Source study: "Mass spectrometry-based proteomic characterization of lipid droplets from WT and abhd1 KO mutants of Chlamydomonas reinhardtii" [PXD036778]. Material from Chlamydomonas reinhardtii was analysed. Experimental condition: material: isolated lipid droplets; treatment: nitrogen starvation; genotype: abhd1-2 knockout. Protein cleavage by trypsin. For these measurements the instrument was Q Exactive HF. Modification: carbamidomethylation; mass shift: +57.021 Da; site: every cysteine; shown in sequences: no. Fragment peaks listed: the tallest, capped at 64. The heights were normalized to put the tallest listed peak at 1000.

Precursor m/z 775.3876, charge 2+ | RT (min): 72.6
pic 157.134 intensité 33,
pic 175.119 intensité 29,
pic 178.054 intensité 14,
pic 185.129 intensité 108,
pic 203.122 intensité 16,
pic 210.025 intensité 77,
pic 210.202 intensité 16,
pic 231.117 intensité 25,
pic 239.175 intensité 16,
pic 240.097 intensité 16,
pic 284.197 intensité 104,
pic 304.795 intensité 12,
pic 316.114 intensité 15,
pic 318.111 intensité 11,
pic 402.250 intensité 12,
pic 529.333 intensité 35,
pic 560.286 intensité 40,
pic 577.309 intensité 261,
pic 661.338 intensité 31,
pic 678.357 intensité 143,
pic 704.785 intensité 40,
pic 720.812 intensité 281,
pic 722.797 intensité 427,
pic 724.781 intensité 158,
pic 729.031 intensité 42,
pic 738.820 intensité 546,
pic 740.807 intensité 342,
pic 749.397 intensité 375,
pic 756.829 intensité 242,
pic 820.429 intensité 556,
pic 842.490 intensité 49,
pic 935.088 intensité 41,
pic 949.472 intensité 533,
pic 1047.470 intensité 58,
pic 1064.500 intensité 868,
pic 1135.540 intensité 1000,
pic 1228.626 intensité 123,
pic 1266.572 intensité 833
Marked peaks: a2 157.134, y1 175.119, b2 185.129, int VM-CO 203.122, int VM 231.117, b3 284.197, int ADE 316.114, int MAD 318.111, y5-NH3 560.286, y5 577.309, y6 678.357, y7 749.397, y8 820.429, y9 949.472, y10-NH3 1047.470, y10 1064.500, y11 1135.540, y12 1266.572
Rank 1: ALVMADEAATPYAAR
Reliability: secure, 99%
Not ruled out: nothing close
Elemental formula: C67H108N18O22S
Theoretical neutral mass: 1548.7606 Da
Mass error: +0.0 ppm
Intensity explained: 67%
Bonds covered: 10 of 14
Species: Chlamydomonas reinhardtii
Neutral mass: 1548.761 Da